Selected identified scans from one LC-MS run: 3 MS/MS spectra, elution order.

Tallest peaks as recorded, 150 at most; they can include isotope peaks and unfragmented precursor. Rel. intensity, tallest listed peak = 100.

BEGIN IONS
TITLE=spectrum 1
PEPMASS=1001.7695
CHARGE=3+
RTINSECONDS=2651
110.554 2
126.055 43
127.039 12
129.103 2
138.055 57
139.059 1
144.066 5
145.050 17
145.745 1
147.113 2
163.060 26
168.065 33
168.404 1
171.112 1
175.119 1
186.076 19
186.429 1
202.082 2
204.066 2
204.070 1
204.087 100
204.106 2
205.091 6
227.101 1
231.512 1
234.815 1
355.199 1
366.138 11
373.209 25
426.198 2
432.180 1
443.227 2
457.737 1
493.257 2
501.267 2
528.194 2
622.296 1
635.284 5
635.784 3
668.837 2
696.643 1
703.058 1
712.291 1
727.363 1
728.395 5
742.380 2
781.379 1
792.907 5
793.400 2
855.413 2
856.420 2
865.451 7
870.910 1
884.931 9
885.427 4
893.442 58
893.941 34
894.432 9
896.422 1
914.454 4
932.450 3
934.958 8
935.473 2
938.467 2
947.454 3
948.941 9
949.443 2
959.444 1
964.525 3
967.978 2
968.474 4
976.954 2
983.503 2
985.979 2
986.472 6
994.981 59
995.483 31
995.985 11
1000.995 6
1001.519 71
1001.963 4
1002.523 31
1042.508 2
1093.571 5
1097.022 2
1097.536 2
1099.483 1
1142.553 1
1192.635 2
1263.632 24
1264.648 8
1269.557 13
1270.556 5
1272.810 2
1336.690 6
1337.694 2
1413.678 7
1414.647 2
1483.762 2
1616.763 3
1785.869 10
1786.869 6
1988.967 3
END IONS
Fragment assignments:
- 147.113: y1
- 373.209: y3
- 501.267: y4
- 728.395: y6
- 865.451: y7
- 964.525: y8
- 1093.571: y9
- 1192.635: y10
- 1336.690: y12
- 1483.762: y13
- 742.380: y13 2+
- 792.907: y14 2+
- 202.082: b2
- 1413.678: b13
- 129.103: y1-H2O
- 355.199: y3-H2O
- 138.055: HexNAc fragment oxonium
- 144.066: HexNAc fragment oxonium
- 168.065: HexNAc-2H2O oxonium
- 186.076: HexNAc-H2O oxonium
- 204.087: HexNAc oxonium
- 366.138: HexHexNAc oxonium
- 528.194: Hex2HexNAc oxonium
- 893.442: Y0 2+
- 994.981: Y1 2+
- 1785.869: Y0
- 1988.967: Y1
- 227.101: int PE
- 493.257: int HNLQ
- 139.059: HexNAc fragment oxonium isotope
- 205.091: HexNAc oxonium isotope
- 893.941: Y0 2+ isotope
- 995.483: Y1 2+ isotope
- 995.985: Y1 2+ 2nd isotope
- 1337.694: y12 isotope
- 1786.869: Y0 isotope
Proposed sequence: N[Glycan:HexNAc2Hex5]STFGSVEVHNLQPEK picked at isotope +1
Probability correct: 0.90
Matched intensity: 57%

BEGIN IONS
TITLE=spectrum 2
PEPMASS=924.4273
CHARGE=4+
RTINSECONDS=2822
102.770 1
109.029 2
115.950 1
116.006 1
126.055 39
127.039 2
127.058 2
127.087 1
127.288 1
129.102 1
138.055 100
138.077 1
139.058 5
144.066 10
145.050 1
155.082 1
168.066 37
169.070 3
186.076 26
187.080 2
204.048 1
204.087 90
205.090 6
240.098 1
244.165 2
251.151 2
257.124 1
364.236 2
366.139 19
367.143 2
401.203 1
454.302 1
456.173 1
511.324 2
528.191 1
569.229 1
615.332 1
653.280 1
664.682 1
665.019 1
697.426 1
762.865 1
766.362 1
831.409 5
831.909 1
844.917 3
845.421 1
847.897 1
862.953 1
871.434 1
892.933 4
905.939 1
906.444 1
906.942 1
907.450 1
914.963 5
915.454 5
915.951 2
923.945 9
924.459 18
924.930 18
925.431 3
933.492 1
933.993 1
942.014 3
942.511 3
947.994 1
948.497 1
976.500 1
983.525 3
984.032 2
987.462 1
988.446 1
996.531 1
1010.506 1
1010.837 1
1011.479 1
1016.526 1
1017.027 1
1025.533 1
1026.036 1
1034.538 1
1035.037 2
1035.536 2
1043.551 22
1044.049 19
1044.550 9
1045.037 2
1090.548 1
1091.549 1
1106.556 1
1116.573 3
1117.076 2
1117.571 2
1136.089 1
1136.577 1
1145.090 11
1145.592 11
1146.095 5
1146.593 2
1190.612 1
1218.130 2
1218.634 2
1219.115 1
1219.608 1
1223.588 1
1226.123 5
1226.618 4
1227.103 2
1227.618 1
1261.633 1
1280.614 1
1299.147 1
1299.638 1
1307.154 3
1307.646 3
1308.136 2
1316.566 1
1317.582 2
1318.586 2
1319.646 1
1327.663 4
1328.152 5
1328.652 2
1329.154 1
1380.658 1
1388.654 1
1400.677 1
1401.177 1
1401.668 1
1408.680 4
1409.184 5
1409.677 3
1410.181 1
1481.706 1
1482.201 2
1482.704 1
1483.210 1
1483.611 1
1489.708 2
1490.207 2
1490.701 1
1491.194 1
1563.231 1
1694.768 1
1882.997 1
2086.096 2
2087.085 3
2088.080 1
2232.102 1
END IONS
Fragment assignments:
- 244.165: y2
- 511.324: y5
- 251.151: b2
- 364.236: b3
- 129.102: y1-H2O
- 138.055: HexNAc fragment oxonium
- 144.066: HexNAc fragment oxonium
- 168.066: HexNAc-2H2O oxonium
- 186.076: HexNAc-H2O oxonium
- 204.087: HexNAc oxonium
- 366.139: HexHexNAc oxonium
- 942.014: Y0 2+
- 1043.551: Y1 2+
- 1116.573: Y1+Fuc 2+
- 1145.090: Y2 2+
- 1218.130: Y2+Fuc 2+
- 1226.123: Y3 2+
- 1307.154: Y4 2+
- 1882.997: Y0
- 2086.096: Y1
- 127.087: int GP-CO
- 155.082: int GP
- 139.058: HexNAc fragment oxonium isotope
- 169.070: HexNAc-2H2O oxonium isotope
- 187.080: HexNAc-H2O oxonium isotope
- 205.090: HexNAc oxonium isotope
- 367.143: HexHexNAc oxonium isotope
- 942.511: Y0 2+ isotope
- 1044.049: Y1 2+ isotope
- 1044.550: Y1 2+ 2nd isotope
- 1117.076: Y1+Fuc 2+ isotope
- 1117.571: Y1+Fuc 2+ 2nd isotope
- 1145.592: Y2 2+ isotope
- 1146.095: Y2 2+ 2nd isotope
- 1146.593: Y2 2+ 3rd isotope
- 1218.634: Y2+Fuc 2+ isotope
- 1226.618: Y3 2+ isotope
- 1307.646: Y4 2+ isotope
- 1308.136: Y4 2+ 2nd isotope
- 2087.085: Y1 isotope
- 2088.080: Y1 2nd isotope
Proposed sequence: LHINHNN[Glycan:HexNAc5Hex4Fuc1]LTESVGPLPK picked at isotope +2
Probability correct: 0.90
Matched intensity: 65%

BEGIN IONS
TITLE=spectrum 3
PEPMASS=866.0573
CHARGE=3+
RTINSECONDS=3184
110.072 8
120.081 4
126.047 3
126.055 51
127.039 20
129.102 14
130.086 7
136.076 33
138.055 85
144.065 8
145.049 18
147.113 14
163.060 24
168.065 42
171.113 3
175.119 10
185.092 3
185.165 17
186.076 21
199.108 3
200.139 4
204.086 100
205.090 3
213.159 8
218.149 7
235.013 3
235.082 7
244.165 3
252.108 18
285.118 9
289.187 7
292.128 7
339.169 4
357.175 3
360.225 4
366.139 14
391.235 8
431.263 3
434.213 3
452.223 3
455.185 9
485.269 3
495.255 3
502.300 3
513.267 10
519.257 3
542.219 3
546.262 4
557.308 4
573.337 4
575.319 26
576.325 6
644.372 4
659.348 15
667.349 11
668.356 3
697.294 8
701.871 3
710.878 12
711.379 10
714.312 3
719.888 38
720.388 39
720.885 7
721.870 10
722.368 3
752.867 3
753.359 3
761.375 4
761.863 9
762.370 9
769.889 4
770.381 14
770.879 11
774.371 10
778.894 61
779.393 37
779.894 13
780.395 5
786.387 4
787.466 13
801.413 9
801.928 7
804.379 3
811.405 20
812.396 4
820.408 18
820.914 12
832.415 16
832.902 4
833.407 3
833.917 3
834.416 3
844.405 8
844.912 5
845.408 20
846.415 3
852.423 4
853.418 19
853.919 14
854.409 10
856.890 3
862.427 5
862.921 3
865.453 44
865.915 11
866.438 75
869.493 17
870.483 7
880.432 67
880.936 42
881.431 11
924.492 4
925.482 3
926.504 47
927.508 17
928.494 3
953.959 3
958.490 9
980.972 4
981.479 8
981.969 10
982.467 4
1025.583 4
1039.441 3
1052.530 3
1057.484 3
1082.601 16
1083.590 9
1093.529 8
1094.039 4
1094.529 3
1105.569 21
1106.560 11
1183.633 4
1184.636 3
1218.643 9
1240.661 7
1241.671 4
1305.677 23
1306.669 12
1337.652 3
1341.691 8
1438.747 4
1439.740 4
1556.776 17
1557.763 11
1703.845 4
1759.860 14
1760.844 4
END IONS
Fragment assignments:
- 175.119: y1
- 546.262: y4
- 659.348: y5
- 774.371: y6
- 845.408: y7
- 958.490: y8
- 1105.569: y9
- 1218.643: y10
- 1305.677: y11
- 721.870: y12 2+
- 252.108: b2
- 235.082: b2-NH3
- 880.432: b8-H2O
- 138.055: HexNAc fragment oxonium
- 144.065: HexNAc fragment oxonium
- 168.065: HexNAc-2H2O oxonium
- 186.076: HexNAc-H2O oxonium
- 204.086: HexNAc oxonium
- 366.139: HexHexNAc oxonium
- 778.894: Y0 2+
- 981.969: Y2 2+
- 1556.776: Y0
- 1759.860: Y1
- 110.072: imm. H
- 120.081: imm. F
- 205.090: HexNAc oxonium isotope
- 722.368: y12 2+ isotope
- 779.393: Y0 2+ isotope
- 779.894: Y0 2+ 2nd isotope
- 780.395: Y0 2+ 3rd isotope
- 846.415: y7 isotope
- 881.431: b8-H2O isotope
- 982.467: Y2 2+ isotope
- 1306.669: y11 isotope
Proposed sequence: NHSIFLADINQER carrying about 1038 Da of N-glycan of unsettled composition, taking the precursor as the M+1 isotope peak
Probability correct: 0.90

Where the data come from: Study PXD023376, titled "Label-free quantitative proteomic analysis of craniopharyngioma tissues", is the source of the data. Organism(s): Homo sapiens. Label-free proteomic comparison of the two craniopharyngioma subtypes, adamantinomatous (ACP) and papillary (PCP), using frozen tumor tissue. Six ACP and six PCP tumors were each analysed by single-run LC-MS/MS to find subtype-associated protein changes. Recorded for this sample: material: tumor tissue; clinical group: papillary craniopharyngioma. For digestion, trypsin was used. Setup: Q Exactive Plus, HCD.